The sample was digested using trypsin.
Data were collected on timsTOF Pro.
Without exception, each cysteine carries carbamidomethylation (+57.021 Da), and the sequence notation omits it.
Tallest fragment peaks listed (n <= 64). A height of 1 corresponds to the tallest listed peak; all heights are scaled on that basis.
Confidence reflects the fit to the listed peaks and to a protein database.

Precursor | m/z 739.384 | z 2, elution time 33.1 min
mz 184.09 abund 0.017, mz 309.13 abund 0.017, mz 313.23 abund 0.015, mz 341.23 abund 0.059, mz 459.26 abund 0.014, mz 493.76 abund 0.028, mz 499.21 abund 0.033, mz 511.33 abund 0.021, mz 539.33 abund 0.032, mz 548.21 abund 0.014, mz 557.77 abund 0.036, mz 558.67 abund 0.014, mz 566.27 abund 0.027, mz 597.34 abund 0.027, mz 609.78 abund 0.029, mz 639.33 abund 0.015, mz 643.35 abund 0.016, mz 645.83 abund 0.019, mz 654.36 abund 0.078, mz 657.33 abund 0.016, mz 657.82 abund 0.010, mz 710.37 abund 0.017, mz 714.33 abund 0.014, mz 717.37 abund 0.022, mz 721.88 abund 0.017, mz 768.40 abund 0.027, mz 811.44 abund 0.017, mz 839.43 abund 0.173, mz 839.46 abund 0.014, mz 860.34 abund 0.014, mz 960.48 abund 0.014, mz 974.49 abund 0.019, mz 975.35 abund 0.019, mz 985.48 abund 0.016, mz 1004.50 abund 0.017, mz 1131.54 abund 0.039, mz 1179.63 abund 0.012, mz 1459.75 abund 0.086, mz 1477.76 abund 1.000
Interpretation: RALPTDNAYESLK (99%)
Mods: none | Molecular formula: C64H104N18O22 | Monoisotopic mass: 1476.7573 Da | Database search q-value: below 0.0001 | Source protein: Alpha-2-macroglobulin-like (LOC113058413, A0A6P6LBR4) | Location: 654-666 | Observed mass: 1476.753 Da | Order not fixed by the main ion series: R1-L3, P4-T5, Y9-E10, S11-K13
Fragment assignments: 639.33: y5+, 710.37: y6+, 341.23: b3+, 539.33: b5+, 654.36: b6+, 768.40: b7+, 839.43: b8+, 1131.54: b10+, 566.27: b10++, 985.48: b9-NH3+, 557.77: b10-NH3++, 657.33: b12-H2O++, 657.82: b12-NH3++, 313.23: a3+, 511.33: a5+, 811.44: a8+, 1477.76: p+, 499.21: int(PTDNA)